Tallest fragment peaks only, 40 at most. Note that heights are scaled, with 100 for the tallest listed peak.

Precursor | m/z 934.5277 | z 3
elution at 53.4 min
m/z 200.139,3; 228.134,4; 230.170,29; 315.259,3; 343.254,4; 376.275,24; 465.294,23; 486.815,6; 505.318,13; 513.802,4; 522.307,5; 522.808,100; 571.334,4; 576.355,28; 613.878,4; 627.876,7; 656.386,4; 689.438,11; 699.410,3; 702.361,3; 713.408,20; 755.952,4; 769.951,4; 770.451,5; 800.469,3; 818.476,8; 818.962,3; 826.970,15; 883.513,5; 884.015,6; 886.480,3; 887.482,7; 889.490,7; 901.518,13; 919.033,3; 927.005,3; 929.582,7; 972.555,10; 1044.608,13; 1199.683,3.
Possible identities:
1) [TMT6plex]-LNK[TMT6plex]DDPIGNINLAM[Oxidation]EIAEK[TMT6plex] 0.99
Modified residues: a TMT 6/10/11-plex tag on the N-terminus, a TMT 6/10/11-plex tag on K3, oxidation on M14 and a TMT 6/10/11-plex tag on K19; Molecular formula: C114[13C]12H212N27[15N]3O38S; Mass error: -0.0 ppm; Explained intensity: 90%; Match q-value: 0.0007; Source protein: Alpha-actinin-2 (Actn2, Q9JI91); Protein positions: 203-221; Organism: Mus musculus
Assignments: 376.275: y1, 505.318: y2, 576.355: y3, 689.438: y4, 818.476: y5, 343.254: b1, 929.582: b4, 465.294: b4++, 1044.608: b5, 522.808: b5++, 571.334: b6++, 627.876: b7++, 656.386: b8++, 713.408: b9++, 769.951: b10++, 826.970: b11++, 883.513: b12++, 919.033: b13++, 800.469: y5-H2O, 901.518: y6-CH4SO, 972.555: y7-CH4SO, 1199.683: y9-CH4SO, 513.802: b5-H2O++, 315.259: a1, 200.139: int. NI-CO, 228.134: int. NI, 702.361: int. NK[TMT6plex]DD, 230.170: whole tag, 770.451: b10++ 13C, 884.015: b12++ 13C

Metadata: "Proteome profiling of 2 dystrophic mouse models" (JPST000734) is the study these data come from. Sample species: Mus musculus. The protease used was trypsin. Fragment spectra were generated by HCD and measured on Q Exactive.